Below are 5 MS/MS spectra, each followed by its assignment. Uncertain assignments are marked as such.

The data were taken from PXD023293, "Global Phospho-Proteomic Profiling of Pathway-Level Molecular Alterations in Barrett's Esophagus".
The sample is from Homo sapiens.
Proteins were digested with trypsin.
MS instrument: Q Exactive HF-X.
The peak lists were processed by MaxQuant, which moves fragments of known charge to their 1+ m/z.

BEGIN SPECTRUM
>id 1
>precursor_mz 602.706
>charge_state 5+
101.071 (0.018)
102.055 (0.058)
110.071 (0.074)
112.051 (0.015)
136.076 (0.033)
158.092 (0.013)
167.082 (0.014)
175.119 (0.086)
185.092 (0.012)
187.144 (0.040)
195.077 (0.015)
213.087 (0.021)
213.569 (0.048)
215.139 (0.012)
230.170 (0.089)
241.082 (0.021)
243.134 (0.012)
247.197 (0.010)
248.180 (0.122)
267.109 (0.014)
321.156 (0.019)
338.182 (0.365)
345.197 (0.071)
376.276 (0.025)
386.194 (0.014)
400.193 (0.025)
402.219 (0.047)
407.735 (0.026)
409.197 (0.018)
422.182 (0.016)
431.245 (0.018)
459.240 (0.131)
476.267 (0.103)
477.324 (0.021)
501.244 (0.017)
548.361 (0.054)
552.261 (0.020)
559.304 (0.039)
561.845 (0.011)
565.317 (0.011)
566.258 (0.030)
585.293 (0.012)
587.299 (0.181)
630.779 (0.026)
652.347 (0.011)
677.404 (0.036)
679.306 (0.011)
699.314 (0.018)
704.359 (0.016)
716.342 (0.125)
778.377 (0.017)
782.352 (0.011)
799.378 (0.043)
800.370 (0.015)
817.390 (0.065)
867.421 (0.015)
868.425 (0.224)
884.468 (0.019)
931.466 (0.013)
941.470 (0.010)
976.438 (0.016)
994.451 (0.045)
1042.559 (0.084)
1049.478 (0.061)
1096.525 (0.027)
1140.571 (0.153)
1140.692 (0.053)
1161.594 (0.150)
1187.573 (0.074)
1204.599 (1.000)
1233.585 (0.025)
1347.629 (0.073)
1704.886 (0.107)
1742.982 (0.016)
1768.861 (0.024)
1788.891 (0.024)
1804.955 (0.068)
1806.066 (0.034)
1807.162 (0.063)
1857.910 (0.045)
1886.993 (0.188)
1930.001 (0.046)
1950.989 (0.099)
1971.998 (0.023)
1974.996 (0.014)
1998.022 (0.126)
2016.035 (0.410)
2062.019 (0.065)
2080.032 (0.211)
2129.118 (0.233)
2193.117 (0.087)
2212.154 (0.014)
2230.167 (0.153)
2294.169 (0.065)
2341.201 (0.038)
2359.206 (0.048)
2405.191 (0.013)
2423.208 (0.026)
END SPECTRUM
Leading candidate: [TMT6plex]-SMHEFSAK[TMT6plex]DIDGHM[Oxidation]VNLDK[Acetyl]YR
Match confidence: 30%
Competing matches: none
Neutral mass: 3008.494 Da
Fragment ions: 175.119 y1 | 338.182 y2 | 1096.525 y8 | 1233.585 y9 | 817.390 y13++ | 2062.019 y15 | 585.293 b3 | 158.092 y1-NH3 | 321.156 y2-NH3 | 1998.022 y15-CH4SO | 1204.599 y18-NH3++ | 501.244 b7-H2O++ | 102.055 imm. E | 110.071 imm. H | 136.076 imm. Y

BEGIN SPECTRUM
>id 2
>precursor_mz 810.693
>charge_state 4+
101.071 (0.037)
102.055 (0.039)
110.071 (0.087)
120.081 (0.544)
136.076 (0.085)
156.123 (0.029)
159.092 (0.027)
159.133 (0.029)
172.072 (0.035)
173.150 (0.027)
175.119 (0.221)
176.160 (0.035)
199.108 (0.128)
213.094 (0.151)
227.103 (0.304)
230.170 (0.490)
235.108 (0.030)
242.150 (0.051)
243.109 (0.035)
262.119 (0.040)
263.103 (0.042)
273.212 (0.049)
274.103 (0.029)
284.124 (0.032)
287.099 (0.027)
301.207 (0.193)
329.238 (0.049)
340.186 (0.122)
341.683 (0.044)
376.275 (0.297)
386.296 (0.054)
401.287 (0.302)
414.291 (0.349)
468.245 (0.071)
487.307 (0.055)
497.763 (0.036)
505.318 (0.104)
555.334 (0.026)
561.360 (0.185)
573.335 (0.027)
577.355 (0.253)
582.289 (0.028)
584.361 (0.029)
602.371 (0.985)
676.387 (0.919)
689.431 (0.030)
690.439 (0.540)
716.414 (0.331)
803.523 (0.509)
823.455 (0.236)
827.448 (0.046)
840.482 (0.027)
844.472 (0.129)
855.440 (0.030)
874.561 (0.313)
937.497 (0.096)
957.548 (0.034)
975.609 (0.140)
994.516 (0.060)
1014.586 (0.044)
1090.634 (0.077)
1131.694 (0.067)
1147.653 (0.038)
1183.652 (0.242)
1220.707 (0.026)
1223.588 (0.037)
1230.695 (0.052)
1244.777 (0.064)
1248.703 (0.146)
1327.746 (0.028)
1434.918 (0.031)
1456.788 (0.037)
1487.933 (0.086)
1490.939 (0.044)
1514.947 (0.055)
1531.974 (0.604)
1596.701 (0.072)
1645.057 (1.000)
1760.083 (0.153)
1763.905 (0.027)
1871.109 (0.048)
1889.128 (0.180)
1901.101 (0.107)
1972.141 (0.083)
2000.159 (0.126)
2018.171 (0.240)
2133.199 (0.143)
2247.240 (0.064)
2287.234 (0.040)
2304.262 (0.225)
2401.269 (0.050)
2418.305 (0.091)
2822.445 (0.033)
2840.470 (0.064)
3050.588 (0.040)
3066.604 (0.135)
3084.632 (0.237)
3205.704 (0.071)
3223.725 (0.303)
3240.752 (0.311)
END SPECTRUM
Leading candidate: [TMT6plex]-VAEK[TMT6plex]ILFVGESVQM[Oxidation]FENQNVNLTR
Match confidence: 35%
Competing matches: none
Neutral mass: 3238.743 Da
Fragment ions: 175.119 y1 | 602.371 y5 | 716.414 y6 | 844.472 y7 | 2840.470 y22 | 329.238 b1 | 584.361 y5-H2O | 827.448 y7-NH3 | 2822.445 y22-H2O | 101.071 imm. Q | 102.055 imm. E | 120.081 imm. F | 230.170 whole tag

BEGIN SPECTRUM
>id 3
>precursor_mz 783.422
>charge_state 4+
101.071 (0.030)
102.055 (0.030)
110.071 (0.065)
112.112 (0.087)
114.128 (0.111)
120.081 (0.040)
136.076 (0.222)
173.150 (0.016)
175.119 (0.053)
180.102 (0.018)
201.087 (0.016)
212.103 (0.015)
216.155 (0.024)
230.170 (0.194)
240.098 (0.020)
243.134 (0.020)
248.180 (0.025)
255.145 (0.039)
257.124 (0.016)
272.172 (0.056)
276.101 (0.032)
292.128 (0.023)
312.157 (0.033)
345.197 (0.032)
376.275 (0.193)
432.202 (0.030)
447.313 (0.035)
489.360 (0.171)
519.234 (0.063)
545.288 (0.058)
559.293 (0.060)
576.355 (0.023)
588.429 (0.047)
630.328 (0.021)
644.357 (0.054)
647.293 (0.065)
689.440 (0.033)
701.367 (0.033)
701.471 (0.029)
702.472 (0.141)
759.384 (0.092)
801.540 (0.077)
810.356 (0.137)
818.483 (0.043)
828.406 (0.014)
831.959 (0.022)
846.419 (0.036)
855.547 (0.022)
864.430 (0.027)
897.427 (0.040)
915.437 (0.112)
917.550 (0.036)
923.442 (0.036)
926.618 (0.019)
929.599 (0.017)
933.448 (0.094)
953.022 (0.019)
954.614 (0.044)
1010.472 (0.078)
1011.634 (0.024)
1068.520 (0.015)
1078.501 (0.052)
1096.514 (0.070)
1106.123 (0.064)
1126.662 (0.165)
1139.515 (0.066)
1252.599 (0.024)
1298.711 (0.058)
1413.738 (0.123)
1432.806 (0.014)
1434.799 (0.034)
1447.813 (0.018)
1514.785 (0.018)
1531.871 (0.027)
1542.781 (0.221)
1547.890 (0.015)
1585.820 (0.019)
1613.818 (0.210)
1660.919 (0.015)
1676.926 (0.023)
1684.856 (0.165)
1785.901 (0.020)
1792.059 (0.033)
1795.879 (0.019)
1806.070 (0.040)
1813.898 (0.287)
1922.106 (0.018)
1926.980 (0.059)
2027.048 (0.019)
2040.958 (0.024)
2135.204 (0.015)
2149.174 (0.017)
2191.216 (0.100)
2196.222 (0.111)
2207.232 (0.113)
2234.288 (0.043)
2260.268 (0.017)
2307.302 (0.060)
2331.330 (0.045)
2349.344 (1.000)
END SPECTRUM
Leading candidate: unidentified
Neutral mass: 3129.659 Da

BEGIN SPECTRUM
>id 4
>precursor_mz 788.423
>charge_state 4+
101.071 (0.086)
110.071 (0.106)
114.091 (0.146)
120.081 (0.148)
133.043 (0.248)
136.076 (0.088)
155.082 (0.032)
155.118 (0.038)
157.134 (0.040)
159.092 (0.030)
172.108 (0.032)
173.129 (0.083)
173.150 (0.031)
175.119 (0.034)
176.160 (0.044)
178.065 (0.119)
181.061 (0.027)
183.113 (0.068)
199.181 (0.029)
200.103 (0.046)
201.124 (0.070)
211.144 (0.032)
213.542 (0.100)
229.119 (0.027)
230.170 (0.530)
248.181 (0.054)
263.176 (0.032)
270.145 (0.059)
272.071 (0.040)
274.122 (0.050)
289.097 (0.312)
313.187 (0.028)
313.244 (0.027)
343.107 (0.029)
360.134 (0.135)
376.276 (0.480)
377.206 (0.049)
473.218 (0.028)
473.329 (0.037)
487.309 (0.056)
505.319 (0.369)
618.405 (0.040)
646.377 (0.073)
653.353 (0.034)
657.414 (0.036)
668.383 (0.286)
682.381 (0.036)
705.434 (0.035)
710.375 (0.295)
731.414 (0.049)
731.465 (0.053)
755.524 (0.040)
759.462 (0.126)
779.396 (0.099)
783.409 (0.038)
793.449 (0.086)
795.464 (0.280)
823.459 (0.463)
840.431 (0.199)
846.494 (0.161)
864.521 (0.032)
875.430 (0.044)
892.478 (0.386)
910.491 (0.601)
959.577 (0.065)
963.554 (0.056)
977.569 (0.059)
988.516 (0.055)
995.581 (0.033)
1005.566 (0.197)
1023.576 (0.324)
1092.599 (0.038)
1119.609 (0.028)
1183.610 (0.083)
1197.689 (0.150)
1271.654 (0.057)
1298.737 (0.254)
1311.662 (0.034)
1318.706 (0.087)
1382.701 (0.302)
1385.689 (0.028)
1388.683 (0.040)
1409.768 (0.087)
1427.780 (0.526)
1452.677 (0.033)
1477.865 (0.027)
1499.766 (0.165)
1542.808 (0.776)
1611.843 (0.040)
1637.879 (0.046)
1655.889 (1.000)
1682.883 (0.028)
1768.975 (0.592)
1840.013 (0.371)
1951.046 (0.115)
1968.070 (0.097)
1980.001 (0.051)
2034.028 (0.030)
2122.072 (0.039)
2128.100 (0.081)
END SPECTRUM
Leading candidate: not identified
Neutral mass: 3149.663 Da

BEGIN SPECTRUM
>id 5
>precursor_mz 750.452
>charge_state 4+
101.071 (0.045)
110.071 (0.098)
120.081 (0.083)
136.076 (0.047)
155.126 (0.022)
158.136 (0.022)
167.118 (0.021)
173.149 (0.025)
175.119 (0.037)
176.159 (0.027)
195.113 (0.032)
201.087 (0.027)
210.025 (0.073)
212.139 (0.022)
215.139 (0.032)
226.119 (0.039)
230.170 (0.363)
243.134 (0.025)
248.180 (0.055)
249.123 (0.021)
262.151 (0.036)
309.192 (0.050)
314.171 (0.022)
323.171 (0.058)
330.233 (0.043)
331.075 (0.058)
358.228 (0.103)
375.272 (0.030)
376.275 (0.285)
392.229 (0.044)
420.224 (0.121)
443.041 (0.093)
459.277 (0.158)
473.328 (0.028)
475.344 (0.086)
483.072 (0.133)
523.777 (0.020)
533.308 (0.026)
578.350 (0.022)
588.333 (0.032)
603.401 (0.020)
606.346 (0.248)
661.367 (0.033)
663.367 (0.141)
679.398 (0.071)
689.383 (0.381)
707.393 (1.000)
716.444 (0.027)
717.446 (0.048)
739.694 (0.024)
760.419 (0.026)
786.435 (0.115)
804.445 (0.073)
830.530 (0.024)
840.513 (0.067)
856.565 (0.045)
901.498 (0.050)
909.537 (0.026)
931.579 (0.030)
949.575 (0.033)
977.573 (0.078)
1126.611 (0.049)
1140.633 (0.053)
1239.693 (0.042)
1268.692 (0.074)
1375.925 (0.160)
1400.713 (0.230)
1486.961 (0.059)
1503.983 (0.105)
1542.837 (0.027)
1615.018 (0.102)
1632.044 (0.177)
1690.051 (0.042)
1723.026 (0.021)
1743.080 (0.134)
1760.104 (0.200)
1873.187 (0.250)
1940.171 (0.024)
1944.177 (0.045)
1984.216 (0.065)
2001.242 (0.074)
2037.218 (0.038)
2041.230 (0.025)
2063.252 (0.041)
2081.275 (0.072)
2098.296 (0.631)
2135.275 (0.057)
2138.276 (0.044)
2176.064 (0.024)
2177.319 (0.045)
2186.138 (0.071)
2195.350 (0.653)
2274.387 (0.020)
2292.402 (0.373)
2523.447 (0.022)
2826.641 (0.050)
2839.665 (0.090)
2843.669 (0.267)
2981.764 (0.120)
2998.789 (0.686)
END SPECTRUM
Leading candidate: unknown
Neutral mass: 2997.779 Da